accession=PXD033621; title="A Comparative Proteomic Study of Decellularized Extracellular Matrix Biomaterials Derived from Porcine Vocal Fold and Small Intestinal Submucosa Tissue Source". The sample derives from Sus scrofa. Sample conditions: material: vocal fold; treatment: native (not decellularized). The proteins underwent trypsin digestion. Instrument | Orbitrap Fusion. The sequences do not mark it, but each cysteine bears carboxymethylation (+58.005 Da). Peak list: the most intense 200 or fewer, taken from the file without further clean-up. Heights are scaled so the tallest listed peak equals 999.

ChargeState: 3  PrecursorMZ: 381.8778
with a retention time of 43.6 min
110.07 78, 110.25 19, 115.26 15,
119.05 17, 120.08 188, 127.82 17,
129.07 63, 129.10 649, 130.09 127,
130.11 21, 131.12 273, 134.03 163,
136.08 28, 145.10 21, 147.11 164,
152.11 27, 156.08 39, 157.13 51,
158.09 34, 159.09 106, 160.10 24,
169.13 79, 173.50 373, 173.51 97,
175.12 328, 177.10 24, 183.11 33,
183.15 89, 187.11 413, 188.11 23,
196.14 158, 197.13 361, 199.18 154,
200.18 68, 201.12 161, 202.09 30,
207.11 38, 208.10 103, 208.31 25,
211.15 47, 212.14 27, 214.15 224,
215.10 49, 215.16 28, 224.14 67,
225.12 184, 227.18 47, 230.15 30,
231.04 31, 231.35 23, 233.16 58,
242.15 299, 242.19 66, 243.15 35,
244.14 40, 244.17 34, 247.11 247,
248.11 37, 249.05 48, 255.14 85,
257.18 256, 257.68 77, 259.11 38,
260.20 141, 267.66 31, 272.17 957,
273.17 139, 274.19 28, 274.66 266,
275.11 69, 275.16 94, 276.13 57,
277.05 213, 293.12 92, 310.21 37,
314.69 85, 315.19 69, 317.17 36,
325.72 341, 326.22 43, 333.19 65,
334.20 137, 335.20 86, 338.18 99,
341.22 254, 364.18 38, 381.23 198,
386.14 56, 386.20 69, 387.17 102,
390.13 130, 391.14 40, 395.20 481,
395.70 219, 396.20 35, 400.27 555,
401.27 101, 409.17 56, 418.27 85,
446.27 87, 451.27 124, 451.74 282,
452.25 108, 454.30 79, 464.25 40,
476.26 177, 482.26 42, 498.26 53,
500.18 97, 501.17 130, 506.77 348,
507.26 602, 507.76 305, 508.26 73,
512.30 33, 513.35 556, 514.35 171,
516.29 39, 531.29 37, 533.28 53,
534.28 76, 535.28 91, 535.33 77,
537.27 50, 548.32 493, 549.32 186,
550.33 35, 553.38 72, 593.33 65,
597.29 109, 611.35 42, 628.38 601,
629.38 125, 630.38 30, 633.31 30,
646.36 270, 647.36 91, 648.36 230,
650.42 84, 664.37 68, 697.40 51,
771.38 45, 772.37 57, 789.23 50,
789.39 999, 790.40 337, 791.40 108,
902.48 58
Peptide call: LQICDIKPR
Conf.: 99%
Other possibilities: nothing close
Modified residues: only the fixed ones; Elemental formula: C49H86N14O15S; Monoisotopic mass: 1142.6118 Da; Error: -0.2 ppm; Matched intensity: 49%; Cleavages seen: 7 of 8; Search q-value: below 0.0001; Order not shown by the fragments: L1-Q2
Interpreted peaks:
y1-NH3	158.09
y1	175.12
a2	214.15
a2 isotope	215.16
b2-H2O	224.14
b2-NH3	225.12
b2	242.15
IK internal	242.19
b2 isotope	243.15
IC-CO internal	247.11
IC-CO internal isotope	248.11
CD-CO internal	249.05
y2-NH3	255.14
y4 2+	257.18
y4 2+ isotope	257.68
y2	272.17
y2 isotope	273.17
IC internal	275.11
CD internal	277.05
y5 2+	314.69
y6-H2O 2+	386.20
ICD internal	390.13
ICD internal isotope	391.14
y6 2+	395.20
y6 2+ isotope	395.70
y6 2+ 2nd isotope	396.20
y3	400.27
y3 isotope	401.27
y7 2+	451.74
y7 2+ isotope	452.25
y8-H2O 2+	506.77
y8-NH3 2+	507.26
y8-NH3 2+ isotope	507.76
y8-NH3 2+ 2nd isotope	508.26
y4	513.35
y4 isotope	514.35
y5-NH3	611.35
y5	628.38
y5 isotope	629.38
y5 2nd isotope	630.38
y6-H2O	771.38
y6-NH3	772.37
y6	789.39
y6 isotope	790.40
y6 2nd isotope	791.40
y7	902.48